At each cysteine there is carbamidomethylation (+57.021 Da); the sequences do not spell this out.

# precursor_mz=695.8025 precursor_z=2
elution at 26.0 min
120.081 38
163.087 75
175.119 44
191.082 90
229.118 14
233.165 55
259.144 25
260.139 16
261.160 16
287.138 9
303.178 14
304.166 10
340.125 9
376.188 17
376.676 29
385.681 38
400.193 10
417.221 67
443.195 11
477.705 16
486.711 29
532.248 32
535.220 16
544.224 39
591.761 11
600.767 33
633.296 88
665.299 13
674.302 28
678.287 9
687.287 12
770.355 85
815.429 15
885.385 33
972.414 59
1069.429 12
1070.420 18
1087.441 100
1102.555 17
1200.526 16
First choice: (carb)-FIDSDHTDNQR [secure, 99%]
Modifications: carbamylation on the N-terminus; Monoisotopic mass: 1389.5909 Da; Precursor mass error: -0.3 ppm; Bonds covered: 10 of 10; Protein: Protein disulfide-isomerase (P4HB, P07237); Protein positions: 290-300; Organism: Homo sapiens; Neutral mass: 1389.590 Da; Order taken from the database: none
Fragment matches: Imm-F (120.081), a1 (163.087), y1 (175.119), b1 (191.082), internal ID (229.118), y2 (303.178), b2 (304.166), internal SDH (340.125), y6-H2O^2+ (376.676), y6^2+ (385.681), y3-NH3 (400.193), y3 (417.221), y7^2+ (443.195), y8-H2O^2+ (477.705), y8^2+ (486.711), y4 (532.248), y9-H2O^2+ (535.220), y9^2+ (544.224), y10-H2O^2+ (591.761), y10^2+ (600.767), y5 (633.296), precursor-NH3^2+ (687.287), y6 (770.355), y7 (885.385), y8 (972.414), y9-H2O (1069.429), b9-H2O (1070.420), y9 (1087.441), y10 (1200.526)

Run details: The biological source of the sample is Homo sapiens. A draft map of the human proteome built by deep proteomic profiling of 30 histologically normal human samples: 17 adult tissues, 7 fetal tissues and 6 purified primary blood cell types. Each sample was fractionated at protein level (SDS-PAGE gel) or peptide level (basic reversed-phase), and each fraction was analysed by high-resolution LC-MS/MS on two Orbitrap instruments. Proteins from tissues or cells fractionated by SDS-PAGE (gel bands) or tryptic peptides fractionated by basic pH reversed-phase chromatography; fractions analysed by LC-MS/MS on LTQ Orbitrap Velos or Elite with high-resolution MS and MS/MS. Experimental condition: clinical group: histologically normal; time: adult; material: monocytes; extract: basic reversed-phase peptide fractionation; method: basic reversed-phase fractionation, LTQ Orbitrap Elite; fraction: 15. Fragmentation method: HCD.